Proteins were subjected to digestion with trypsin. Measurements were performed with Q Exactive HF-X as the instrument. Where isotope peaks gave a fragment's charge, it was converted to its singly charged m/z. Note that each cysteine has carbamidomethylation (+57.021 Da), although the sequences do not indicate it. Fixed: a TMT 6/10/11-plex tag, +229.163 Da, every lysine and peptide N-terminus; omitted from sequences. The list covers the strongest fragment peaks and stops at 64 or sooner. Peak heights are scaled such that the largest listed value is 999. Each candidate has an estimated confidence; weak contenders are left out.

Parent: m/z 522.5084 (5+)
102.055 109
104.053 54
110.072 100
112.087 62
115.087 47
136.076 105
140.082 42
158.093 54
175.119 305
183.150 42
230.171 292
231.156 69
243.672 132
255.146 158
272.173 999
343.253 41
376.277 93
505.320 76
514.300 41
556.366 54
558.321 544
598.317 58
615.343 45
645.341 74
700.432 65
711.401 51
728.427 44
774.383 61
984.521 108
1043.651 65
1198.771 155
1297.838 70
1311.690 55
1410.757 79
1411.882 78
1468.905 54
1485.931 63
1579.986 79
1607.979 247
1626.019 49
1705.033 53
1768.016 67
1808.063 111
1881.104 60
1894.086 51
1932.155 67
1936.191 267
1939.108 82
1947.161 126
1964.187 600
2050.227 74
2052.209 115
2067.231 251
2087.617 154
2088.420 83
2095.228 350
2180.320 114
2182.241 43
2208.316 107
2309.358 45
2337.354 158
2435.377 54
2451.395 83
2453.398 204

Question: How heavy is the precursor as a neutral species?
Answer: Mass (neutral) 2607.506 Da, computed as (m/z − 1.00728) × 5.

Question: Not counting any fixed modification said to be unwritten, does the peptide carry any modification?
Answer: Yes, report deamidation on N3.

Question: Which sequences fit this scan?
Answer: RGN[+0.9840]GLIKVNGRPLEMIEPR, fairly high, 95%

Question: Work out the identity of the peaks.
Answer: {"y1": 175.12, "y2": 272.17, "y4": 514.30, "y5": 645.34, "y6": 774.38, "y8": 984.52, "y11": 1311.69, "y12": 1410.76, "y13": 1768.02, "y14": 1881.10, "b3": 558.32, "b4": 615.34, "b5": 728.43, "b7": 1198.77, "b8": 1297.84, "b9": 1411.88, "b10": 1468.91, "b14": 1964.19, "b15": 2095.23, "b16": 2208.32, "b17": 2337.35, "y1-NH3": 158.09, "y2-NH3": 255.15, "b4-NH3": 598.32, "b5-NH3": 711.40, "b11-NH3": 1607.98, "b12-NH3": 1705.03, "b14-NH3": 1947.16, "a5": 700.43, "a14": 1936.19, "a15": 2067.23, "a16": 2180.32, "a17": 2309.36, "E immonium": 102.06, "M immonium": 104.05, "R-NH3 immonium": 112.09, "whole tag": 230.17}

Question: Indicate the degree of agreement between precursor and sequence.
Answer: Since the calculated m/z is 522.5082, the error works out to +0.3 ppm.